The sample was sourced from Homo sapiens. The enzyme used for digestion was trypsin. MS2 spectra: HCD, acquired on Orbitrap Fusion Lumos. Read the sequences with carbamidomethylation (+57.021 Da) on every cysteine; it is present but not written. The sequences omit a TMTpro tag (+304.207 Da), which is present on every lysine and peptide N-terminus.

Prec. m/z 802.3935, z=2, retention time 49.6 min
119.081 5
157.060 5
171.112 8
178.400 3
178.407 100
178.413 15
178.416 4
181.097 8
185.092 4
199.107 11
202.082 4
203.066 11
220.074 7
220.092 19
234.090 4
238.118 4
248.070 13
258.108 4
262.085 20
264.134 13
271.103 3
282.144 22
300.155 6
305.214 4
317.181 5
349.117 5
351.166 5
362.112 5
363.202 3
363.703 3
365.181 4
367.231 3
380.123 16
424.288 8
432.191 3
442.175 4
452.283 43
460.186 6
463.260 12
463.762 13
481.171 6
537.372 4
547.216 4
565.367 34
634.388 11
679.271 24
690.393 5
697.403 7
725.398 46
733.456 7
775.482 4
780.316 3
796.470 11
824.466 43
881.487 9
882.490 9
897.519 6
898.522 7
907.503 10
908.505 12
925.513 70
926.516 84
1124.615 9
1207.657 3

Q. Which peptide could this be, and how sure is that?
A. FICVTPTTCSN
Match probability: 99%
Could also be: none

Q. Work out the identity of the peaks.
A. 220.092 is y2 +SN | 380.123 is y3 +C | 481.171 is y4 +T | 679.271 is y6 +PT | 780.316 is y7 +T | 452.283 is b1 +F | 565.367 is b2 +I | 725.398 is b3 +C | 824.466 is b4 +V | 925.513 is b5 +T | 202.082 is y2-H2O | 203.066 is y2-NH3 | 362.112 is y3-H2O | 907.503 is b5-H2O | 424.288 is a1 | 537.372 is a2 | 697.403 is a3 | 796.470 is a4 | 897.519 is a5 | 171.112 is internal TP-CO | 181.097 is internal TP-H2O | 199.107 is internal TP | 220.074 is internal CS-CO | 234.090 is internal TC-CO | 248.070 is internal CS | 262.085 is internal TC | 282.144 is internal TPT-H2O | 300.155 is internal TPT | 349.117 is internal TCS | 460.186 is internal PTTC | 547.216 is internal PTTCS | 305.214 is tag ion | 908.505 is b5-H2O isotope